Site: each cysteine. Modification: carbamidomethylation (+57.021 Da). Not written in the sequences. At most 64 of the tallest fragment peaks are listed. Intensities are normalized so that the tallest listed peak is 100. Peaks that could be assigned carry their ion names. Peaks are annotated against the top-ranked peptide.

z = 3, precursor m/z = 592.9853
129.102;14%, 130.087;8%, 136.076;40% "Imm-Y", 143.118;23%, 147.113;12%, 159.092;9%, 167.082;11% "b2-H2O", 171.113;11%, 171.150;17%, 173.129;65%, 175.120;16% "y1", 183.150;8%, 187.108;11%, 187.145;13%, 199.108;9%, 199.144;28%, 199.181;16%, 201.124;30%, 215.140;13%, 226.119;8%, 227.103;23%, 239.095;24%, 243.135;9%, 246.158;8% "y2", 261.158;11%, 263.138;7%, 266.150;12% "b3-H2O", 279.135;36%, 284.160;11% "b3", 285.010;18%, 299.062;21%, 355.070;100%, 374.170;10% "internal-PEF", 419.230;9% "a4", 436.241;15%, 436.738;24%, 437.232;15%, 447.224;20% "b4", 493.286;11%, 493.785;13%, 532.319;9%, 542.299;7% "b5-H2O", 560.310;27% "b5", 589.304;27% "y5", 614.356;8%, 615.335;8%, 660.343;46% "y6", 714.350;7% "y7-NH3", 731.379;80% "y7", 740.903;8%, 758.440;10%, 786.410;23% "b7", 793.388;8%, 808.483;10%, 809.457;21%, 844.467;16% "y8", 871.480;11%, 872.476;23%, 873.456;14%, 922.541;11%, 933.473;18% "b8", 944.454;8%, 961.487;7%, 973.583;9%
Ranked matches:
* PSVYIPEFIAANQTAR, 0.99
PTMs: none; Calculated monoisotopic mass: 1775.9206 Da; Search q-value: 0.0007; Species: Mus musculus

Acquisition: In terms of species, the sample is from Mus musculus. Conditions of this sample: material: brain tryptic digest; dose: 100 ng peptide injected. Digest: trypsin. The measurements used Q Exactive as the mass spectrometer and HCD for fragmentation.